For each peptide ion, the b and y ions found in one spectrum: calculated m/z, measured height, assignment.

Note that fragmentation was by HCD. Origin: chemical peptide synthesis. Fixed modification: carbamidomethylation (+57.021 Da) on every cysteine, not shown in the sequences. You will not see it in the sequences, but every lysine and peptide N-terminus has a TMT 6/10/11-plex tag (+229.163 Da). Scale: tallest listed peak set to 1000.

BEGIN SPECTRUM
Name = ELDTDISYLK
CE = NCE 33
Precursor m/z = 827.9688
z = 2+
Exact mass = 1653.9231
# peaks
• 359.213 = 400 b1+
• 376.276 = 1000 y1+
• 489.360 = 400 y2+
• 587.324 = 700 b3+
• 652.423 = 300 y3+
• 688.371 = 200 b4+
• 739.455 = 300 y4+
• 803.398 = 800 b5+
• 852.539 = 400 y5+
• 916.482 = 300 b6+
• 1003.515 = 200 b7+
• 1068.614 = 300 y7+
• 1166.578 = 300 b8+
• 1279.662 = 200 b9+
• 1296.725 = 200 y9+
END SPECTRUM

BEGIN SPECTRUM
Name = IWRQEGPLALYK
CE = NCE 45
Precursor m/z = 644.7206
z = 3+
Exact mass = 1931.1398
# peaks
• 343.254 = 610 b1+
• 376.276 = 850 y1+
• 407.250 = 60 b4++
• 471.772 = 280 b5++
• 500.282 = 240 b6++
• 529.334 = 370 b2+
• 539.339 = 1000 y2+
• 548.809 = 390 b7++
• 605.351 = 390 b8++
• 640.869 = 300 b9++
• 652.423 = 480 y3+
• 685.435 = 260 b3+
• 697.411 = 50 b10++
• 723.460 = 410 y4+
• 795.454 = 50 y11++
• 813.493 = 30 b4+
• 836.544 = 110 y5+
• 933.597 = 70 y6+
• 942.536 = 140 b5+
• 990.619 = 100 y7+
• 999.557 = 140 b6+
• 1096.610 = 60 b7+
• 1209.694 = 140 b8+
• 1280.731 = 100 b9+
END SPECTRUM

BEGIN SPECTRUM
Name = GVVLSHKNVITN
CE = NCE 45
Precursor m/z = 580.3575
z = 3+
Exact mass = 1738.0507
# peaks
• 133.061 = 160 y1+
• 234.108 = 110 y2+
• 287.192 = 120 b1+
• 386.260 = 760 b2+
• 411.755 = 190 b6++
• 485.328 = 1000 b3+
• 590.384 = 70 b7++
• 598.413 = 510 b4+
• 647.406 = 110 b8++
• 685.445 = 560 b5+
• 822.503 = 20 b6+
END SPECTRUM

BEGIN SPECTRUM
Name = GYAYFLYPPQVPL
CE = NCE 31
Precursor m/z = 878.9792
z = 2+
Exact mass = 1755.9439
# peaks
• 229.155 = 800 y2+
• 328.223 = 60 y3+
• 450.255 = 30 b2+
• 521.292 = 70 b3+
• 553.334 = 20 y5+
• 650.387 = 400 y6+
• 684.355 = 170 b4+
• 813.451 = 20 y7+
• 831.424 = 370 b5+
• 944.508 = 800 b6+
• 1107.571 = 1000 b7+
• 1429.735 = 30 b10+
• 1528.804 = 20 b11+
END SPECTRUM

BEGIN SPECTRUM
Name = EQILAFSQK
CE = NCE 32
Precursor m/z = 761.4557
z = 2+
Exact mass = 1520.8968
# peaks
• 359.213 = 650 b1+
• 376.276 = 470 y1+
• 487.271 = 1000 b2+
• 504.334 = 270 y2+
• 591.366 = 710 y3+
• 600.355 = 960 b3+
• 713.440 = 930 b4+
• 738.435 = 790 y4+
• 784.477 = 840 b5+
• 809.472 = 940 y5+
• 922.556 = 860 y6+
• 931.545 = 430 b6+
• 1018.577 = 200 b7+
• 1035.640 = 370 y7+
• 1146.636 = 190 b8+
• 1163.699 = 350 y8+
END SPECTRUM

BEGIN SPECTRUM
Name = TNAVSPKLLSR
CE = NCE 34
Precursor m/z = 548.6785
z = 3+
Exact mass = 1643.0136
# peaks
• 175.119 = 1000 y1+
• 331.218 = 167 b1+
• 445.261 = 333 b2+
• 471.819 = 500 y6++
• 515.335 = 500 y7++
• 516.298 = 833 b3+
• 564.869 = 333 y8++
• 578.858 = 833 b7++
• 600.387 = 167 y9++
• 615.366 = 333 b4+
• 635.400 = 667 b8++
• 657.409 = 500 y10++
• 691.942 = 500 b9++
• 702.398 = 167 b5+
• 735.458 = 833 b10++
END SPECTRUM

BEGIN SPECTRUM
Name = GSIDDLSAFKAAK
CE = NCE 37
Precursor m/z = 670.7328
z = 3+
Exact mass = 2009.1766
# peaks
• 287.192 = 160 b1+
• 374.224 = 210 b2+
• 376.276 = 460 y1+
• 438.308 = 210 y4++
• 447.313 = 370 y2+
• 487.308 = 140 b3+
• 511.842 = 310 y5++
• 518.350 = 550 y3+
• 547.360 = 230 y6++
• 590.876 = 210 y7++
• 602.335 = 560 b4+
• 647.418 = 1000 y8++
• 704.932 = 390 y9++
• 717.362 = 840 b5+
• 746.924 = 310 b10++
• 762.445 = 130 y10++
• 782.443 = 140 b11++
• 817.961 = 120 b12++
• 818.987 = 70 y11++
• 830.446 = 90 b6+
• 862.503 = 60 y12++
• 875.608 = 100 y4+
• 917.478 = 120 b7+
• 988.515 = 80 b8+
• 1022.676 = 60 y5+
• 1093.713 = 30 y6+
• 1135.583 = 40 b9+
• 1180.745 = 30 y7+
END SPECTRUM

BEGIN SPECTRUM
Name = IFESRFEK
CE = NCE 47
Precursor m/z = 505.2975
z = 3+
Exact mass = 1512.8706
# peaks
• 343.254 = 1000 b1+
• 376.276 = 760 y1+
• 404.748 = 30 y4++
• 431.753 = 90 b5++
• 448.264 = 270 y5++
• 490.323 = 600 b2+
• 505.318 = 660 y2+
• 512.785 = 20 y6++
• 569.808 = 20 b7++
• 586.319 = 60 y7++
• 619.365 = 410 b3+
• 652.387 = 420 y3+
• 706.397 = 130 b4+
• 1171.631 = 20 y7+
END SPECTRUM

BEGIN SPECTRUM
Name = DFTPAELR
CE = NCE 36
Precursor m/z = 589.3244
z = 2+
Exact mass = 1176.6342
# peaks
• 175.119 = 460 y1+
• 288.203 = 1000 y2+
• 345.197 = 300 b1+
• 488.283 = 10 y4+
• 492.266 = 190 b2+
• 585.336 = 160 y5+
• 593.313 = 620 b3+
• 686.383 = 70 y6+
• 690.366 = 10 b4+
• 761.403 = 340 b5+
• 833.452 = 400 y7+
• 890.446 = 670 b6+
• 1003.530 = 100 b7+
END SPECTRUM

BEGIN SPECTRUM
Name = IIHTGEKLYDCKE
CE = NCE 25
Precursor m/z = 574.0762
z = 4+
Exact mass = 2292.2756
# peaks
• 148.060 = 80 y1+
• 297.202 = 710 b3++
• 333.178 = 60 y3++
• 343.254 = 50 b1+
• 347.726 = 480 b4++
• 376.237 = 100 b5++
• 390.692 = 40 y4++
• 413.260 = 490 b7+++
• 440.758 = 190 b6++
• 450.955 = 1000 b8+++
• 456.338 = 400 b2+
• 472.223 = 50 y5++
• 505.318 = 880 y2+
• 528.765 = 20 y6++
• 533.953 = 10 y9+++
• 543.652 = 810 b10+++
• 567.636 = 500 y10+++
• 593.397 = 390 b3+
• 596.995 = 170 b11+++
• 613.322 = 60 y11+++
• 619.387 = 60 b7++
• 665.349 = 400 y3+
• 675.929 = 90 b8++
• 707.394 = 240 y7++
• 716.081 = 80 b12+++
• 757.461 = 60 b9++
• 771.916 = 140 y8++
• 780.376 = 550 y4+
• 800.426 = 720 y9++
• 814.974 = 60 b10++
• 850.950 = 610 y10++
• 943.439 = 240 y5+
• 1056.523 = 60 y6+
END SPECTRUM

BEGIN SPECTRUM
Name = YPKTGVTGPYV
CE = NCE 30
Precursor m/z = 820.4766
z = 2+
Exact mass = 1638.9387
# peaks
• 281.150 = 90 y2+
• 378.202 = 440 y3+
• 393.234 = 1000 b1+
• 435.224 = 170 y4+
• 503.310 = 150 b5++
• 536.271 = 140 y5+
• 552.845 = 580 b6++
• 603.368 = 860 b7++
• 624.363 = 100 y10++
• 631.879 = 960 b8++
• 680.405 = 190 b9++
• 692.361 = 10 y7+
• 761.937 = 980 b10++
• 793.409 = 20 y8+
• 847.544 = 50 b3+
• 948.592 = 50 b4+
• 1005.613 = 50 b5+
• 1104.682 = 190 b6+
• 1150.667 = 10 y9+
• 1205.729 = 120 b7+
• 1247.720 = 450 y10+
• 1262.751 = 140 b8+
END SPECTRUM

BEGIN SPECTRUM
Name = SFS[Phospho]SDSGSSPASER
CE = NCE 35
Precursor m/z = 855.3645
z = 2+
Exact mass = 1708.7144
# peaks
• 175.119 = 790 y1+
• 304.162 = 80 y2+
• 317.202 = 540 b1+
• 391.194 = 100 y3+
• 462.231 = 20 y4+
• 464.271 = 300 b2+
• 559.283 = 350 y5+
• 646.315 = 140 y6+
• 733.348 = 70 y7+
• 790.369 = 140 y8+
• 833.328 = 110 b5+
• 877.401 = 1000 y9+
• 992.428 = 90 y10+
• 1079.460 = 230 y11+
END SPECTRUM

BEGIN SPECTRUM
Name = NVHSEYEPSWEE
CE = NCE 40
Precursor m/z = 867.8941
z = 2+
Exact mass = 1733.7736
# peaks
• 148.060 = 50 y1+
• 277.103 = 70 y2+
• 344.213 = 650 b1+
• 443.282 = 1000 b2+
• 463.182 = 50 y3+
• 480.243 = 430 b6++
• 544.764 = 450 b7++
• 580.340 = 810 b3+
• 593.291 = 90 b8++
• 647.267 = 90 y5+
• 667.372 = 410 b4+
• 796.415 = 720 b5+
• 959.478 = 330 b6+
• 1088.521 = 350 b7+
END SPECTRUM

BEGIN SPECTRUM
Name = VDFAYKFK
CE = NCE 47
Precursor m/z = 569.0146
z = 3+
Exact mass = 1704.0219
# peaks
• 329.239 = 300 b1+
• 376.276 = 420 y1+
• 440.805 = 40 y3++
• 444.266 = 1000 b2+
• 522.336 = 60 y4++
• 523.344 = 440 y2+
• 557.855 = 40 y5++
• 591.334 = 310 b3+
• 591.850 = 30 b6++
• 631.389 = 110 y6++
• 662.371 = 370 b4+
• 688.903 = 40 y7++
• 825.434 = 150 b5+
• 880.602 = 40 y3+
• 1114.703 = 20 y5+
END SPECTRUM